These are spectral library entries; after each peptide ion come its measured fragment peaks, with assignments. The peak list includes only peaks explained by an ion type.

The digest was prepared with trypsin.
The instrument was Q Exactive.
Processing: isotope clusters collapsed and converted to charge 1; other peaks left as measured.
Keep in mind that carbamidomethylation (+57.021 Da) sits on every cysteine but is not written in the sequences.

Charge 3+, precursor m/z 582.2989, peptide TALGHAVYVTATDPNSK
110.071[0.25] = imm. H
129.102[0.29] = y1-H2O
130.086[0.20] = y1-NH3
136.075[0.51] = imm. Y
145.097[0.33] = a2
147.112[0.21] = y1
155.081[0.04] = b2-H2O
167.093[0.07] = int(GH-CO)
171.112[0.03] = int(LG)
173.092[0.28] = b2
173.128[0.06] = int(VT-CO)
183.112[0.06] = int(VT-H2O)
184.108[0.03] = int(PN-CO)
189.086[0.04] = int(TD-CO)
195.088[0.13] = int(GH)
199.070[0.03] = int(TD-H2O)
201.122[0.06] = int(VT)
212.102[0.17] = int(PN)
216.133[0.04] = y2-H2O
217.081[0.04] = int(TD)
234.145[0.10] = y2
266.124[0.06] = int(GHA)
299.135[0.08] = int(PNS)
348.186[0.05] = y3
379.209[0.03] = int(ALGH)
428.212[0.11] = y4-NH3
445.239[1.00] = y4
551.291[0.16] = b6
560.268[0.06] = y5
650.360[0.25] = b7
661.314[0.19] = y6
732.352[0.10] = y7
785.424[0.03] = a8
813.421[0.36] = b8
815.383[0.03] = y8-H2O
833.390[0.11] = y8
834.390[0.11] = y8+i
912.492[0.04] = b9
How sure: 99%

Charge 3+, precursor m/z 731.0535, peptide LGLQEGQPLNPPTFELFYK
101.071[0.15] = imm. Q
120.081[0.38] = imm. F
129.102[0.21] = y1-H2O
130.086[0.13] = y1-NH3
136.075[0.38] = imm. Y
143.118[0.10] = a2
147.112[0.22] = y1
171.112[0.19] = b2
183.149[0.31] = int(PL-CO)
184.108[0.03] = int(NP-CO)
186.087[0.09] = int(GQ)
199.107[0.05] = int(PT)
211.143[0.13] = int(PL)
212.102[0.03] = int(NP)
226.118[0.04] = int(QP)
228.134[0.05] = int(LN)
242.149[0.10] = int(LQ)
258.108[0.09] = int(QE)
284.195[0.07] = b3
296.160[0.06] = int(PPT)
297.119[0.08] = int(QEG-H2O)
299.172[0.06] = int(GLQ)
310.176[0.11] = y2
315.130[0.17] = int(QEG)
325.186[0.33] = int(PLN)
410.204[0.03] = int(NPPT)
412.256[0.06] = b4
457.242[0.04] = y3
475.216[0.06] = int(PTFE)
541.294[0.05] = b5
570.325[0.06] = y4
580.303[0.04] = b6-H2O
598.321[0.09] = b6
708.354[0.08] = b7-H2O
709.351[0.11] = b7-NH3
726.375[0.44] = b7
846.432[0.05] = y6
936.500[0.03] = b9
947.489[0.12] = y7
1044.541[0.34] = y8
1123.585[0.05] = y9-H2O
1141.590[1.00] = y9
How sure: 99%

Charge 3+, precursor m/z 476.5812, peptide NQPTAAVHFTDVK
101.071[0.02] = imm. Q
110.071[0.56] = imm. H
120.081[0.38] = imm. F
129.102[0.72] = y1-H2O
130.086[0.37] = y1-NH3
147.112[0.64] = y1
215.114[0.04] = a2
225.097[0.05] = b2-H2O
226.081[0.44] = b2-NH3
226.117[0.02] = int(TAA-H2O)
228.170[0.14] = y2-H2O
229.154[0.03] = y2-NH3
243.108[0.34] = b2
244.129[0.06] = int(TAA)
246.181[1.00] = y2
252.133[0.14] = int(PTA-H2O)
270.144[0.13] = int(PTA)
308.171[0.07] = int(AVH)
341.181[0.19] = int(PTAA)
361.207[0.03] = y3
364.150[0.07] = int(FTD)
373.694[0.03] = y6^2
379.207[0.03] = int(AAVH)
384.203[0.02] = int(VHF)
440.251[0.05] = int(PTAAV)
462.253[0.07] = y4
501.207[0.27] = int(HFTD)
577.306[0.07] = int(PTAAVH)
609.321[0.26] = y5
746.378[0.23] = y6
845.442[0.10] = y7
916.484[0.15] = y8
987.523[0.23] = y9
1088.567[0.11] = y10
1185.617[0.10] = y11
How sure: 99%

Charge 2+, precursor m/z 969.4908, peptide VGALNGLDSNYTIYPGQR
129.103[0.04] = a2
136.075[0.07] = imm. Y
157.097[0.17] = b2
157.134[0.03] = int(AL-CO)
172.072[0.02] = int(NG)
175.119[0.12] = y1
185.129[0.02] = int(AL)
186.088[0.01] = int(GQ)
200.139[0.01] = a3
202.083[0.01] = int(SN)
228.134[0.31] = b3
242.150[0.02] = int(GAL)
283.141[0.04] = int(PGQ)
285.154[0.10] = int(LNG)
299.170[0.03] = int(ALN)
313.223[0.08] = a4
341.217[0.02] = b4
356.195[0.02] = int(GALN)
360.199[0.03] = y3
400.182[0.02] = int(NGLD)
438.235[0.08] = b5-NH3
440.226[0.09] = y4-NH3
455.265[0.02] = b5
457.251[1.00] = y4
495.256[0.12] = b6-NH3
603.289[0.04] = y5-NH3
608.337[0.02] = b7-NH3
620.314[0.54] = y5
733.396[0.10] = y6
834.445[0.21] = y7
997.502[0.08] = y8
1111.538[0.04] = y9
1198.574[0.12] = y10
1313.603[0.15] = y11
How sure: 99%

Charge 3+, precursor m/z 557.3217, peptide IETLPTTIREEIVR
102.055[0.03] = imm. E
158.092[0.02] = y1-NH3
171.113[0.02] = int(PT-CO)
175.118[0.18] = y1
199.107[0.03] = int(PT)
203.102[0.01] = int(TT)
213.086[0.03] = int(ET-H2O)
215.138[0.32] = a2
231.098[0.02] = int(ET)
243.133[0.21] = b2
257.161[0.01] = y2-NH3
282.143[0.01] = int(PTT-H2O)
300.154[0.01] = int(PTT)
326.170[0.08] = b3-H2O
344.179[0.06] = b3
387.267[0.03] = y3
516.312[0.01] = y4
784.422[0.02] = y6-NH3
1015.588[0.03] = y8
1196.664[0.12] = y10-NH3
1213.683[0.73] = y10
1326.768[0.13] = y11
1409.805[0.02] = y12-H2O
1427.813[1.00] = y12
1538.841[0.15] = y13-H2O
1556.858[0.33] = y13
How sure: 99%

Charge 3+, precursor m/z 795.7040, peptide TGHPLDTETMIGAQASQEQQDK
101.071[0.37] = imm. Q
102.055[0.05] = imm. E
104.053[0.48] = imm. M
110.071[0.28] = imm. H
129.065[0.21] = int(GA)
129.102[0.13] = y1-H2O
130.086[0.07] = y1-NH3
147.112[0.17] = y1
159.076[0.04] = b2
171.112[0.12] = int(IG)
198.086[0.04] = int(SQ-H2O)
200.102[0.20] = int(AQ)
205.099[0.03] = int(TM-CO)
213.087[0.03] = int(TE-H2O)
216.097[0.10] = int(SQ)
231.096[0.05] = int(TE)
233.095[0.04] = int(TM)
235.118[0.03] = int(HP)
240.097[0.09] = int(QE-H2O)
244.092[0.05] = int(QD)
257.124[0.19] = int(QQ)
258.108[0.05] = int(QE)
262.138[0.25] = y2
269.123[0.03] = int(QAS-H2O)
278.123[0.04] = b3-H2O
287.135[0.03] = int(QAS)
296.134[0.32] = b3
326.169[0.08] = int(PLD)
328.161[0.09] = int(GAQA)
345.139[0.05] = int(SQE)
368.156[0.04] = int(QEQ-H2O)
370.207[0.04] = int(IGAQ)
372.146[0.03] = int(QQD)
372.185[0.09] = y3-H2O
373.169[0.15] = y3-NH3
379.173[0.04] = y6-H2O^2
386.168[0.03] = int(QEQ)
390.197[0.15] = y3
393.185[0.03] = b4
463.229[0.03] = int(HPLD)
500.242[0.10] = y4-H2O
501.232[0.19] = y4-NH3
506.271[0.04] = b5
518.251[0.19] = y4
589.773[0.03] = b11-H2O^2
621.299[0.09] = b6
629.279[0.04] = y5-H2O
647.295[0.26] = y5
657.307[0.04] = int(PLDTET)
704.327[0.03] = b7-H2O
722.336[0.06] = b7
758.329[0.13] = y6-NH3
775.350[0.17] = y6
833.372[0.04] = b8-H2O
845.353[0.03] = y7-NH3
851.388[0.20] = b8
862.385[0.82] = y7
915.397[0.05] = y8-H2O
916.404[0.09] = y8-NH3
933.420[0.40] = y8
934.423[1.00] = b18^2
952.432[0.67] = b9
1043.474[0.21] = y9-H2O
1044.457[0.18] = y9-NH3
1055.473[0.08] = a10
1061.482[0.10] = y9
1062.469[0.04] = b20^2
1065.468[0.15] = b10-H2O
1083.469[0.61] = b10
1132.498[0.05] = y10
1172.504[0.06] = y11-NH3
1189.532[0.34] = y11
1196.559[0.05] = b11
1235.557[0.09] = b12-H2O
1253.577[0.12] = b12
1324.622[0.04] = b13
How sure: 99%